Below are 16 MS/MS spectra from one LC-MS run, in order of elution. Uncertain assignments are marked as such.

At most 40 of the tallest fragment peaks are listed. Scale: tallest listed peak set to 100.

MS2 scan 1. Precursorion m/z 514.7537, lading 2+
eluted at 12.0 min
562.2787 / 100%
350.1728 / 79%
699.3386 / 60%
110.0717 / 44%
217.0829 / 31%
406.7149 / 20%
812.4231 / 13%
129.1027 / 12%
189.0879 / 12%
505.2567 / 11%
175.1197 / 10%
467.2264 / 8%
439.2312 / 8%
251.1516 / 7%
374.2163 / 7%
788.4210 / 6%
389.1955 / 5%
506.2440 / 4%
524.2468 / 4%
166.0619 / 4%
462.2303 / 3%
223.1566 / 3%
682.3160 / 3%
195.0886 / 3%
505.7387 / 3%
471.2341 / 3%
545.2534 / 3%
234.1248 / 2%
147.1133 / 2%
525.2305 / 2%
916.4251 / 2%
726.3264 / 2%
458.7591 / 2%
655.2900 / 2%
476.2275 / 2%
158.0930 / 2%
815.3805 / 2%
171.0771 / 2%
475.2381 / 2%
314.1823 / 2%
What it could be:
- SEIHGMAQR	very strong, 99%
Mods: none; Observed mass: 1027.493 Da; Stretches of unproven order: none
Peak assignments: H immonium = 110.0717, y1-NH3 = 158.0930, y1 = 175.1197, a2 = 189.0879, internal HG = 195.0886, b2 = 217.0829, internal IH-CO = 223.1566, internal IH = 251.1516, y6++ = 350.1728, y3 = 374.2163, y7++ = 406.7149, a4 = 439.2312, y8-H2O++ = 462.2303, b4 = 467.2264, y8++ = 471.2341, y4 = 505.2567, parent-NH3++ = 506.2440, b5 = 524.2468, y5-NH3 = 545.2534, y5 = 562.2787, b6 = 655.2900, y6-NH3 = 682.3160, y6 = 699.3386, b7 = 726.3264, y7 = 812.4231

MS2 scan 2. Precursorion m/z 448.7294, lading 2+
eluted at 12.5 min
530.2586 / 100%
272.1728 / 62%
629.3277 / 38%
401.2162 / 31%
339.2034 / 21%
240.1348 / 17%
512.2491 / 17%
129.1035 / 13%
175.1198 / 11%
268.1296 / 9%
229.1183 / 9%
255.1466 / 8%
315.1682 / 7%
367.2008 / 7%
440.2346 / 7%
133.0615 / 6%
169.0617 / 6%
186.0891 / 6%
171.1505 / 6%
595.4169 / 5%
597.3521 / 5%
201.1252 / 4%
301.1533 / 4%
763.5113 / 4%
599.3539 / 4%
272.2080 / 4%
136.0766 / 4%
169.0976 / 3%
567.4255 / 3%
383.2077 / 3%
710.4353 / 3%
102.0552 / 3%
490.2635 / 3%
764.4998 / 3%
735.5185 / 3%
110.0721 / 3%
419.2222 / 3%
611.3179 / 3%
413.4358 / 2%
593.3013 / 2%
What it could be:
- [Glu->pyro-Glu]-EGVVEEPR	moderate, 75%
Observed mass: 895.444 Da
Peak assignments: E immonium = 102.0552, b2 = 169.0617, y1 = 175.1198, internal VE-CO = 201.1252, internal VE = 229.1183, a3 = 240.1348, y2-NH3 = 255.1466, b3 = 268.1296, y2 = 272.1728, y5++ = 315.1682, a4 = 339.2034, b4 = 367.2008, y3-H2O = 383.2077, y3 = 401.2162, y4-H2O = 512.2491, y4 = 530.2586, y5-H2O = 611.3179, y5 = 629.3277

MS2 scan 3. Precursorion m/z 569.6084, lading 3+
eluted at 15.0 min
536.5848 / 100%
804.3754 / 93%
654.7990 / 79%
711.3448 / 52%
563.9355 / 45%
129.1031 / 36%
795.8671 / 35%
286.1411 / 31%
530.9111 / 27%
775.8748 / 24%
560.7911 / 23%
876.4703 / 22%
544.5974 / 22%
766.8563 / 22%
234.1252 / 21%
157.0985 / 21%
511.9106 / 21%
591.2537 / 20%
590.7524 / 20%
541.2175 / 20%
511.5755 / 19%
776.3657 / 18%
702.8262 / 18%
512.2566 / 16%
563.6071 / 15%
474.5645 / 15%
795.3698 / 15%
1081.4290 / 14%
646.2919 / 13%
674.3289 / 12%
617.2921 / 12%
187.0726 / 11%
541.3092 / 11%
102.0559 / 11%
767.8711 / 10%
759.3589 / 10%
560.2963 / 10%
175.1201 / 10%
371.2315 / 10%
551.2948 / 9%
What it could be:
- VGEIKVPGGQKEGEANG with a calcium ion in place of two protons (+37.947 Da) (unlocalised)	weak, 40%
Observed mass: 1705.803 Da
Peak assignments: E immonium = 102.0559, a2 = 129.1031, b2 = 157.0985, internal GE = 187.0726, b3 = 286.1411, internal EIK = 371.2315, y14+++ = 474.5645, y16+++ = 536.5848, y11++ = 541.2175, parent-H2O+++ = 563.6071, parent-NH3+++ = 563.9355, y12++ = 590.7524, y12++ iso1 = 591.2537, y13-NH3++ = 646.2919, y13++ = 654.7990, y14-NH3++ = 702.8262, y14++ = 711.3448, y15-H2O++ = 766.8563, y16-H2O++ = 795.3698, y16-NH3++ = 795.8671, y16++ = 804.3754, y11 = 1081.4290

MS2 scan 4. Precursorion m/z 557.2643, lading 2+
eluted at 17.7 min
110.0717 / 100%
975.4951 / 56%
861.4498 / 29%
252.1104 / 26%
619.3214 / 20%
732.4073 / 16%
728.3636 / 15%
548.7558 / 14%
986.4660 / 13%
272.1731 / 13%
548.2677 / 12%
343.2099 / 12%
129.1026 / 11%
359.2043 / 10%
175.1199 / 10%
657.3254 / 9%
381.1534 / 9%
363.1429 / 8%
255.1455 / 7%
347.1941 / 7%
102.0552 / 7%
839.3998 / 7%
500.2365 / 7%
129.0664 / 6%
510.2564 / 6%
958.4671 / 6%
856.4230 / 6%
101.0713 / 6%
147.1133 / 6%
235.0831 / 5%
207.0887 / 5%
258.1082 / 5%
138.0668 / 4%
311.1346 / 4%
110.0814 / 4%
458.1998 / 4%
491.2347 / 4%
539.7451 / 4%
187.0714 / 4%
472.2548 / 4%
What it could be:
- AGEQAFYAEK	very strong, 99%
Mods: none; Observed mass: 1112.514 Da; Stretches of unproven order: A1-G2, A8-E9
Peak assignments: a2 = 101.0713, E immonium = 102.0552, b2 = 129.0664, y1-H2O = 129.1026, y1 = 147.1133, b3 = 258.1082, y3 = 347.1941, y4 = 510.2564, parent-NH3++ = 548.7558, y5 = 657.3254, y6 = 728.3636, y7-NH3 = 839.3998, y7 = 856.4230

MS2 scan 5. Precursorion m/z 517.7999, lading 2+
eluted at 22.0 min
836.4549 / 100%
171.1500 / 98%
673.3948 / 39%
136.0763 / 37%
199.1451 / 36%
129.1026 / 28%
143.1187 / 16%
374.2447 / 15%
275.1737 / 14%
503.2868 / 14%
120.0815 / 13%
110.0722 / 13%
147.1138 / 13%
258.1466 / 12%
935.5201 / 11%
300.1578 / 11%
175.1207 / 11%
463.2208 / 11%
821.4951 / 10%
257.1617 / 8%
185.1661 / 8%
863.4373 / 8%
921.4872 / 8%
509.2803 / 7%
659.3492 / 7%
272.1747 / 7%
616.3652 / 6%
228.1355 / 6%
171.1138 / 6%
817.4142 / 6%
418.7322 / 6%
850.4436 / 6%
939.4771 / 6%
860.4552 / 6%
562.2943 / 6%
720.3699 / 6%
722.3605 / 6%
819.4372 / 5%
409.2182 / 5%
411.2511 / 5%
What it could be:
- VVYGIEVQK	very strong, 99%
Mods: none; Observed mass: 1033.585 Da; Stretches of unproven order: none
Peak assignments: y1-H2O = 129.1026, Y immonium = 136.0763, internal GI-CO = 143.1187, y1 = 147.1138, internal GI = 171.1138, a2 = 171.1500, b2 = 199.1451, internal VQ = 228.1355, y2-H2O = 257.1617, y2-NH3 = 258.1466, y2 = 275.1737, internal GIE = 300.1578, y3 = 374.2447, y7++ = 418.7322, internal YGIE = 463.2208, y4 = 503.2868, parent-NH3++ = 509.2803, y5 = 616.3652, y6 = 673.3948, y7-NH3 = 819.4372, y7 = 836.4549, y8 = 935.5201

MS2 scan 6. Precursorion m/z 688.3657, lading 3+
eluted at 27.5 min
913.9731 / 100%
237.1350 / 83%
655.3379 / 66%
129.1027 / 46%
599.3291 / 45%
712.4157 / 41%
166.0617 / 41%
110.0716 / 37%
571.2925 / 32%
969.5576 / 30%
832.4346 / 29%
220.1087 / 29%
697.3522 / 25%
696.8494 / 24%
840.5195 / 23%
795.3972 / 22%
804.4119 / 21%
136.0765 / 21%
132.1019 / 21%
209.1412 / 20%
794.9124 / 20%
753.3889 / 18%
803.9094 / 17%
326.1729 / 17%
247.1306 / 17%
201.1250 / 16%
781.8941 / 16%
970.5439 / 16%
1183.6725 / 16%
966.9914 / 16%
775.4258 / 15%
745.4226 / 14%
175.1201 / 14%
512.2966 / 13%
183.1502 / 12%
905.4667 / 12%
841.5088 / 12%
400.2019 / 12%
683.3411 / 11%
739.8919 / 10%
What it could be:
- VHYDTYTTIEKISHLSR	strong, 90%
Mods: none; Observed mass: 2062.075 Da; Stretches of unproven order: D4-T7, T8-I9, H14-S16
Peak assignments: H immonium = 110.0716, Y immonium = 136.0765, y1 = 175.1201, internal IS = 201.1250, a2 = 209.1412, b2 = 237.1350, b3 = 400.2019, y4 = 512.2966, y5 = 599.3291, y16+++ = 655.3379, y6 = 712.4157, y14++ = 832.4346, y7 = 840.5195, y15-NH3++ = 905.4667, y15++ = 913.9731, y8 = 969.5576, y10 = 1183.6725

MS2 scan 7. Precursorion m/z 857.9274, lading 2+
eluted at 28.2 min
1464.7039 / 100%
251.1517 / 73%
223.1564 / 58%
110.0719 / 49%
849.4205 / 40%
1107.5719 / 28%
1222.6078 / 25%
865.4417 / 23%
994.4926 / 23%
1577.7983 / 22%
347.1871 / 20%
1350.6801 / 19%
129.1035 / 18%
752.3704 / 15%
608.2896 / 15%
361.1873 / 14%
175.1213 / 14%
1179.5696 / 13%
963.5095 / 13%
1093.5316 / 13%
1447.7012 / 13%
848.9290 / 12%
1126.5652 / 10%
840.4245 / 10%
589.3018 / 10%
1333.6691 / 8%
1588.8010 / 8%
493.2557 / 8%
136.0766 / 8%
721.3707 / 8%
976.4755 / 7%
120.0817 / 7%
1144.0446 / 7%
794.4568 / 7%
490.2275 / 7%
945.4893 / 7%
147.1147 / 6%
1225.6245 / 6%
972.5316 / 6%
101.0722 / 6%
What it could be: unidentified
Observed mass: 1713.840 Da

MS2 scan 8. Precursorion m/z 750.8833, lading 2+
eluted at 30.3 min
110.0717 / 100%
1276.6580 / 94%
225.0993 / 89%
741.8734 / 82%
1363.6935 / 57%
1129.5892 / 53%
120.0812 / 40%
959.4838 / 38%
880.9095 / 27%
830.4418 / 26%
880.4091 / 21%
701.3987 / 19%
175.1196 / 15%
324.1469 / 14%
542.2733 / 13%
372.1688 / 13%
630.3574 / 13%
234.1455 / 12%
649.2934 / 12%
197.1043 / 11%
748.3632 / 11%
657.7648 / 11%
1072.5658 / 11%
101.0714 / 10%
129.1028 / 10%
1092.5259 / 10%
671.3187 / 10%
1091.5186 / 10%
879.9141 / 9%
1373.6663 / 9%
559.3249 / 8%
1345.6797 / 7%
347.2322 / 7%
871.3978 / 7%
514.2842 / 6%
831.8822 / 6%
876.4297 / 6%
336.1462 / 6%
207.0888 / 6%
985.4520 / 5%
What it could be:
- HSFGLEEAAAAVE[Methyl]R	strong, 85%
Mods: methylation on E13; Observed mass: 1499.752 Da; Stretches of unproven order: A10-E13
Peak assignments: H immonium = 110.0717, F immonium = 120.0812, y1 = 175.1196, a2 = 197.1043, b2-H2O = 207.0888, b2 = 225.0993, b3 = 372.1688, b5 = 542.2733, y5 = 559.3249, y6 = 630.3574, b6 = 671.3187, y7 = 701.3987, parent-H2O++ = 741.8734, y8 = 830.4418, b8 = 871.3978, y9 = 959.4838, y10 = 1072.5658, y11 = 1129.5892, y12 = 1276.6580, y13-H2O = 1345.6797, y13 = 1363.6935

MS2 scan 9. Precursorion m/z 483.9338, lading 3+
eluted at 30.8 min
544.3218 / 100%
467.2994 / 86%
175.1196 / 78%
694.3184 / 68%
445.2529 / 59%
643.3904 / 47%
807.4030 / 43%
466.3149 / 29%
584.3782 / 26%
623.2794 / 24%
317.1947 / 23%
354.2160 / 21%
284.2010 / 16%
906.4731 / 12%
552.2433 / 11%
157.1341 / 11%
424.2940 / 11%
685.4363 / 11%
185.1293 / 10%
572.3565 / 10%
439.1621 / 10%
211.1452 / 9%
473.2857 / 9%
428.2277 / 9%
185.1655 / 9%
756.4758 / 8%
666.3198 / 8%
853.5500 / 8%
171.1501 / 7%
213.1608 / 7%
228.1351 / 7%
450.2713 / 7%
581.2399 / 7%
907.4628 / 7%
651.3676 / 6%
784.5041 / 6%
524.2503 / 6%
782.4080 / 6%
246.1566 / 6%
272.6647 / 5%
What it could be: unidentified
Observed mass: 1448.780 Da

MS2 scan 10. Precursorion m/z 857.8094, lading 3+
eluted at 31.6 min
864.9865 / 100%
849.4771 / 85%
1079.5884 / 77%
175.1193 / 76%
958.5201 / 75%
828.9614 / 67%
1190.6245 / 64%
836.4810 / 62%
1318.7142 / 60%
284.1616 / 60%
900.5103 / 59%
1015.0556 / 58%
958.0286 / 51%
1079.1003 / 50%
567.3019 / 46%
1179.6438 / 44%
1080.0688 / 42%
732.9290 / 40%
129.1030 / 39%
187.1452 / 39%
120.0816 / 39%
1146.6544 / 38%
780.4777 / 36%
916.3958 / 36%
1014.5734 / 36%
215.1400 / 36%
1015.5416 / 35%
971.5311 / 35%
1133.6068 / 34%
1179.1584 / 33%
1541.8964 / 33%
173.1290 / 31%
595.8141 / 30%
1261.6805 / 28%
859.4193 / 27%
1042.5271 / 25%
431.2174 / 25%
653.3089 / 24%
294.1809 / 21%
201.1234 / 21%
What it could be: unknown
Observed mass: 2570.406 Da

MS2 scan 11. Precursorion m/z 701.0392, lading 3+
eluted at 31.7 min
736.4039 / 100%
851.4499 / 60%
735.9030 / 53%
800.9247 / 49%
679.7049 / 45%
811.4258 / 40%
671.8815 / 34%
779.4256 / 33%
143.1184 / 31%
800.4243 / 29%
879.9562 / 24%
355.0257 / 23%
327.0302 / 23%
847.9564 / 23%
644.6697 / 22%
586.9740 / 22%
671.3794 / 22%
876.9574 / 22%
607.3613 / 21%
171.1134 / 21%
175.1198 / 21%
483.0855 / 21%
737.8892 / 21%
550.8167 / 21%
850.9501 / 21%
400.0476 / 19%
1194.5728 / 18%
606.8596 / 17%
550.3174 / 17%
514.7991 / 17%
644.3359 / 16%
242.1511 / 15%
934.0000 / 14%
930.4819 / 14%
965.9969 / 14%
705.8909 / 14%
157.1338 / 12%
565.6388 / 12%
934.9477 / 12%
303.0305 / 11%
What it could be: no peptide assigned
Observed mass: 2100.096 Da

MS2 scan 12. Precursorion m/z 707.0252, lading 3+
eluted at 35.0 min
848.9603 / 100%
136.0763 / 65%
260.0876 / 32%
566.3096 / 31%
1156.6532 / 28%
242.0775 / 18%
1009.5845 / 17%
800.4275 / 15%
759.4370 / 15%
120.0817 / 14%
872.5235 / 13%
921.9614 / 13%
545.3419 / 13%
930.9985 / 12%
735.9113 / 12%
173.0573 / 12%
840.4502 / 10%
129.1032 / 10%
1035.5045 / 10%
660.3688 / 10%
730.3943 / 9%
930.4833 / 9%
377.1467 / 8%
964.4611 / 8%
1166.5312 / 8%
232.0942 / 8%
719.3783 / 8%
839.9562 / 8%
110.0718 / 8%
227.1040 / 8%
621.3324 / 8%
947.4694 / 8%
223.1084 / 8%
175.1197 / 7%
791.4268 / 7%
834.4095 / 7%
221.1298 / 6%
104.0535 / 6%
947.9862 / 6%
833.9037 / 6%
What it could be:
- DGSYPENTVFHLVDEKLR	very strong, 99%
Mods: none; Observed mass: 2118.054 Da; Stretches of unproven order: D1-G2, N7-V9, E15-L17
Peak assignments: H immonium = 110.0718, F immonium = 120.0817, Y immonium = 136.0763, b2 = 173.0573, y1 = 175.1197, internal PE = 227.1040, a3 = 232.0942, b3-H2O = 242.0775, b3 = 260.0876, y4 = 545.3419, y5 = 660.3688, y12++ = 735.9113, y6 = 759.4370, y13-H2O++ = 791.4268, y13++ = 800.4275, y14-H2O++ = 839.9562, y14-NH3++ = 840.4502, y14++ = 848.9603, y7 = 872.5235, y15++ = 930.4833, b17-NH3++ = 964.4611, y8 = 1009.5845, y9 = 1156.6532

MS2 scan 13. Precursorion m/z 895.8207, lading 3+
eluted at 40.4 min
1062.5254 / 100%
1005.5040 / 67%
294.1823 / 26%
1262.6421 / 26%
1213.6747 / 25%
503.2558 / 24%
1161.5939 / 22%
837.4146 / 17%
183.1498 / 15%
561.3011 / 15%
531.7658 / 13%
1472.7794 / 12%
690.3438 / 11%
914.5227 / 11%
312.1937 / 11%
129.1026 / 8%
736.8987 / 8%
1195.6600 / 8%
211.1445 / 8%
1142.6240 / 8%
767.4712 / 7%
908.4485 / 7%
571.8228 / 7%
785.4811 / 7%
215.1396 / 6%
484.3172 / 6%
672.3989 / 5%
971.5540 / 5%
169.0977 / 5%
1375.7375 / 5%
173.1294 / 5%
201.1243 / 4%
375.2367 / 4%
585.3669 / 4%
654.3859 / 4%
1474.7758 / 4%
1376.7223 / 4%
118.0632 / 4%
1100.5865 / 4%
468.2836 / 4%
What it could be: unidentified
Observed mass: 2684.440 Da

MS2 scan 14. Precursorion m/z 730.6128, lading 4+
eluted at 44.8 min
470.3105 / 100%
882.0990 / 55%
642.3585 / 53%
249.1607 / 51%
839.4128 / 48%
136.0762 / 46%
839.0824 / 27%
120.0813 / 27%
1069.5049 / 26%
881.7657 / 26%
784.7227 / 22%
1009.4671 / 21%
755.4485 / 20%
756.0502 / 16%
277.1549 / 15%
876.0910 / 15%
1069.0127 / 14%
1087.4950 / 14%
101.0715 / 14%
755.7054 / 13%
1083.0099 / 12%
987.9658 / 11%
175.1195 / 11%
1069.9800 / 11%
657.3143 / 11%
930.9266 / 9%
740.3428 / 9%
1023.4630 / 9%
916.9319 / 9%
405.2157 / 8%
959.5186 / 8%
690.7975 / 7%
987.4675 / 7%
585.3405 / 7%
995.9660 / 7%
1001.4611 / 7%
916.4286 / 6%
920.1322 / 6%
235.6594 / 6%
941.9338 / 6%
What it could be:
- YLQYSPENPLHVPPWTGFIGDPVVR and a calcium ion in place of two protons (+37.947 Da), position not fixed by the fragments	strong, 90%
Observed mass: 2918.422 Da
Peak assignments: Q immonium = 101.0715, F immonium = 120.0813, Y immonium = 136.0762, y1 = 175.1195, y4++ = 235.6594, a2 = 249.1607, b2 = 277.1549, b3 = 405.2157, y4 = 470.3105, y5 = 585.3405, y6 = 642.3585, b11++ = 690.7975, b12++ = 740.3428, y7 = 755.4485, y20+++ = 755.7054, y21+++ = 784.7227, y22+++ = 839.0824, y22+++ iso1 = 839.4128, y23+++ = 881.7657, y23+++ iso1 = 882.0990, y9 = 959.5186, b17++ = 1009.4671, b18++ = 1083.0099

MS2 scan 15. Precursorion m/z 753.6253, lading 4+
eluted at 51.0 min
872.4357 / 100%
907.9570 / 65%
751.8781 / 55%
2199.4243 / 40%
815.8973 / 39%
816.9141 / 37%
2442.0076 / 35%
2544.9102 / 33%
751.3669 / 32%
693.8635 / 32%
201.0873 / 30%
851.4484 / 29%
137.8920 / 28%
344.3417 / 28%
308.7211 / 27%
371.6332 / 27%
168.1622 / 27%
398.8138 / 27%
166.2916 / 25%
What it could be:
- FTQFALAATNMALEDAGLDLEQVDRDR isolated at M+1	weak, 60%
Observed mass: 3010.472 Da (M+1 peak)
Peak assignments: y12++ = 693.8635, y13++ = 751.3669, y14++ = 815.8973, y15++ = 872.4357, y16++ = 907.9570

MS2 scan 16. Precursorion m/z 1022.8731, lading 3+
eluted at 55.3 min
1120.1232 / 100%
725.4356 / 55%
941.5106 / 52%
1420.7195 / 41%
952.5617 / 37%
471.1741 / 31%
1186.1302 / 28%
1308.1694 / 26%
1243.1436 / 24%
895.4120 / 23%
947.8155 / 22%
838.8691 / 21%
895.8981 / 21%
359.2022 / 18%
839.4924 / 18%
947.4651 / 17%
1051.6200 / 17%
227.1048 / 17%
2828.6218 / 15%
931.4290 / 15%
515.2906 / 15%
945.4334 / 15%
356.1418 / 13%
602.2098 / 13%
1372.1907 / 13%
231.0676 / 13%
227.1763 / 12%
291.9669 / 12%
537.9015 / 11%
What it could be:
- ILPEEDMPFLPDGTPVEIVLNPLGVPSR + a sodium ion in place of a proton (+21.982 Da) (site open)	weak, 40%
Observed mass: 3065.597 Da
Peak assignments: internal PE = 227.1048, b2 = 227.1763, y3 = 359.2022, internal PEED = 471.1741, y5 = 515.2906, y7 = 725.4356, y18++ = 941.5106, y9 = 952.5617, y10 = 1051.6200, y21++ = 1120.1232, y23++ = 1243.1436, y25++ = 1372.1907, y26++ = 1420.7195

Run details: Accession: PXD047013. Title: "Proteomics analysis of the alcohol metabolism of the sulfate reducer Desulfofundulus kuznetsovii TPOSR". Taxonomy: Desulfofundulus sp. TPOSR. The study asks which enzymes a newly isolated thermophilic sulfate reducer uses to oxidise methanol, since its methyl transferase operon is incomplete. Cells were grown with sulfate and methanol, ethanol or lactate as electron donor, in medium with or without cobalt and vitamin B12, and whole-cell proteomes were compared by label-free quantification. Recorded for this sample: strain: TPOSR (DSM 110707); genome: GCF_011393055.1; material: cells; treatment: lactate (20 mM) as electron donor; time: mid-exponential phase. Protease for the digest: trypsin. Which instrument and fragmentation? Orbitrap Exploris 480 and HCD.